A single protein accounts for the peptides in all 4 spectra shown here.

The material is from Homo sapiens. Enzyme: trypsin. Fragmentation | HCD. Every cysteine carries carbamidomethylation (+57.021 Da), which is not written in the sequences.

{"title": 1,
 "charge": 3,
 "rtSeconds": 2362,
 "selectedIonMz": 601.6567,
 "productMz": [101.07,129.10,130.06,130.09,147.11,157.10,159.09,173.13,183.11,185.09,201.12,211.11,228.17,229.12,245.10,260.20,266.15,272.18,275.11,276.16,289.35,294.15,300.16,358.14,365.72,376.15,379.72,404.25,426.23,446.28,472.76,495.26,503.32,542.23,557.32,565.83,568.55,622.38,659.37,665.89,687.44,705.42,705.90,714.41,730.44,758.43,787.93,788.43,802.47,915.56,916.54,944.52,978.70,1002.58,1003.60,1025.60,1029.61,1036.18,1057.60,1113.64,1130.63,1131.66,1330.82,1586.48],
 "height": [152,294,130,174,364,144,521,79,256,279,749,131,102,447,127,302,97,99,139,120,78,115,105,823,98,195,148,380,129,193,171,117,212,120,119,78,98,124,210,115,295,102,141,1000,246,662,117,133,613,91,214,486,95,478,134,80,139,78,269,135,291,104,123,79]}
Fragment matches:
101.07  Imm-Q
129.10  y1-H2O
130.09  y1-NH3
147.11  y1
157.10  PS-CO internal
185.09  PS internal
201.12  a2
211.11  b2-H2O
228.17  VK internal
229.12  b2
245.10  M(ox)P internal
276.16  y2
300.16  LDA internal
358.14  b3-H2O
376.15  b3
404.25  y3
426.23  PSIQ internal
503.32  y4
542.23  b5-H2O
557.32  y10-NH3++
565.83  y10++
622.38  y11++
665.89  y12++
687.44  y6
705.42  y13-H2O++
705.90  y13-NH3++
714.41  y13++
787.93  y14++
788.43  y14++ isotope
802.47  y7
915.56  y8
1002.58  y9
1130.63  y10
Best candidate: EVM(ox)PSIQSLDALVKEK
How sure: high, 99%

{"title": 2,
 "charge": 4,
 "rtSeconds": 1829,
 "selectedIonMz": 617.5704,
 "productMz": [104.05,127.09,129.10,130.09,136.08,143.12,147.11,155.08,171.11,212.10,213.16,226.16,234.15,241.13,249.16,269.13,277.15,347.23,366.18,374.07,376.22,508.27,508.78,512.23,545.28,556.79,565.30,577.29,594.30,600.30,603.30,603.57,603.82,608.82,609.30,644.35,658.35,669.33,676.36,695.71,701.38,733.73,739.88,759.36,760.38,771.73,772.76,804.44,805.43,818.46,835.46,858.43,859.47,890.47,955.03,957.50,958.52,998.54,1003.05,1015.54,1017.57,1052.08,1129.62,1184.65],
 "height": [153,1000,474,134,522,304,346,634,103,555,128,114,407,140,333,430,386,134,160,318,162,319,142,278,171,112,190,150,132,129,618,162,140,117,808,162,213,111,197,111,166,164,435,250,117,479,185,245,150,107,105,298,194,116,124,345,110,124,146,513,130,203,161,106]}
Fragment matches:
104.05  Imm-M
127.09  a2
129.10  y1-H2O
130.09  y1-NH3
136.08  Imm-Y
143.12  GL-CO internal
147.11  y1
155.08  b2
171.11  GL internal
212.10  b3
226.16  PK internal
234.15  y2
241.13  a4
269.13  b4
347.23  y3
366.18  b5
508.27  y9++
556.79  y10-NH3++
565.30  y10++
577.29  y5
658.35  y12++
669.33  PNKVDD internal
676.36  y6
701.38  y19+++
733.73  y20+++
739.88  y13++
771.73  y22+++
804.44  y7
890.47  y16++
1015.54  y9
Best candidate: GPGGPPPKGLMYSVNPNKVDDLSK
How sure: high, 99%

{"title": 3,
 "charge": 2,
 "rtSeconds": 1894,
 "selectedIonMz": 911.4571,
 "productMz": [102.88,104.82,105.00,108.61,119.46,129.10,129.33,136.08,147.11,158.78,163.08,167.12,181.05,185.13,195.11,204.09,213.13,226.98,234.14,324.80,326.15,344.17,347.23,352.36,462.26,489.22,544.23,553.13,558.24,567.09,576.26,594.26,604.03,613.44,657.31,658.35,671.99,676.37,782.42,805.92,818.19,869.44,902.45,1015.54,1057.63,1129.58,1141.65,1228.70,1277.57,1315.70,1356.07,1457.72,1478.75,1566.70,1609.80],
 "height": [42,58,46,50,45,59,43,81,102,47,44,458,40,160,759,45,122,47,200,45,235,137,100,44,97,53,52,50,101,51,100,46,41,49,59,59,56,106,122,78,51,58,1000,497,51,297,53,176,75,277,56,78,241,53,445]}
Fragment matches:
129.10  y1-H2O
136.08  Imm-Y
147.11  y1
185.13  a2
195.11  b2-H2O
213.13  b2
234.14  y2
326.15  b3-H2O
344.17  b3
347.23  y3
462.26  y4
489.22  b4-H2O
576.26  b5-H2O
594.26  b5
658.35  y12++
902.45  p-H2O++
1015.54  y9
1129.58  y10
1315.70  y12
1478.75  y13
1609.80  y14
Best candidate: (ac)-GLMYSVNPNKVDDLSK
How sure: high, 99%

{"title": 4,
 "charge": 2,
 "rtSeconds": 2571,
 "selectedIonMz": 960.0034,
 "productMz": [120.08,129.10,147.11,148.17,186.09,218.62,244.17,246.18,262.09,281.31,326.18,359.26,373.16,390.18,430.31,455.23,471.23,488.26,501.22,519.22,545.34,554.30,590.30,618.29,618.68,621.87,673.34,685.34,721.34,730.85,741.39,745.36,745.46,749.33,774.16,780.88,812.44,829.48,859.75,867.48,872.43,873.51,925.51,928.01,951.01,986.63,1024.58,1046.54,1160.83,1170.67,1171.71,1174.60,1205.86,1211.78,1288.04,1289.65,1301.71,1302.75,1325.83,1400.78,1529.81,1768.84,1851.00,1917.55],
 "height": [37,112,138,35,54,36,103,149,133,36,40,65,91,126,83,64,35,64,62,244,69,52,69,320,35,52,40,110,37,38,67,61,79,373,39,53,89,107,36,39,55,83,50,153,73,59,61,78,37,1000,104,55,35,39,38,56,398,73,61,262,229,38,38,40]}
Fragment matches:
129.10  y1-H2O
147.11  y1
246.18  y2
262.09  b2
326.18  b3-CH4SO
359.26  y3
373.16  b3-NH3
390.18  b3
430.31  y4
455.23  b4-CH4SO
501.22  b4-H2O
519.22  b4
545.34  y5
554.30  b5-CH4SO
618.29  b5
745.36  b13++
745.46  y7
749.33  b6
780.88  b14++
829.48  y15++
873.51  y8
928.01  p-CH4SO++
951.01  p-H2O++
1170.67  y11
1301.71  y12
1400.78  y13
1529.81  y14
Best candidate: M(ox)NKEVMPSIQSLDALVK
How sure: high, 99%

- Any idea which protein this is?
  Gastrokine-1 (GKN1, Q9NS71).

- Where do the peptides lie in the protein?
  MNKEVMPSIQSLDALVK (86-102), EVMPSIQSLDALVKEK (89-104), GPGGPPPKGLMYSVNPNKVDDLSK (110-133), GLMYSVNPNKVDDLSK (118-133).

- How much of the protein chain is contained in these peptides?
  Covered: 43 of 185 residues = 23%.